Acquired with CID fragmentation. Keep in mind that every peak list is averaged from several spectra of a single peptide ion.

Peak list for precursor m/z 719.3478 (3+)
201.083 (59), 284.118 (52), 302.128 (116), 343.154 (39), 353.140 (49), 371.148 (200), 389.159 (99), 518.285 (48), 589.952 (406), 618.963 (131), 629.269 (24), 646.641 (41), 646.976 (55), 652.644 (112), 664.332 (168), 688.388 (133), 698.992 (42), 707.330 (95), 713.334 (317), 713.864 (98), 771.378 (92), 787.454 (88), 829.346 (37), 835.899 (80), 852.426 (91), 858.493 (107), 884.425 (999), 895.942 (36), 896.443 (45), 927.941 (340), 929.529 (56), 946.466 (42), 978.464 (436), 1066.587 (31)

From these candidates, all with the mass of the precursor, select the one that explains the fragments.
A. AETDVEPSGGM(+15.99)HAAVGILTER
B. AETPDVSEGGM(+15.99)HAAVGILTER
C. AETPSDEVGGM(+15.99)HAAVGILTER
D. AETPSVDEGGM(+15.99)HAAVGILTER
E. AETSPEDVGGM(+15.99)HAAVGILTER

(E)
Matches (b and y ions) = 12 for A, 12 for B, 14 for C, 13 for D and 17 for E.

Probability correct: 99%
Peak annotations:
518.29: y4
688.39: y6
787.45: y7
858.49: y8
929.53: y9
1066.59: y10
664.33: y13^2+
713.86: y14^2+
771.38: y15^2+
835.90: y16^2+
884.43: y17^2+
927.94: y18^2+
618.96: y18^3+
978.46: y19^2+
652.64: y19^3+
201.08: b2
302.13: b3
389.16: b4
829.35: b8
852.43: y17-CH4SO^2+
895.94: y18-CH4SO^2+
946.47: y19-CH4SO^2+
284.12: b3-H2O
371.15: b4-H2O
713.33: precursor-H2O^3+
896.44: y18-CH4SO^2+ M+1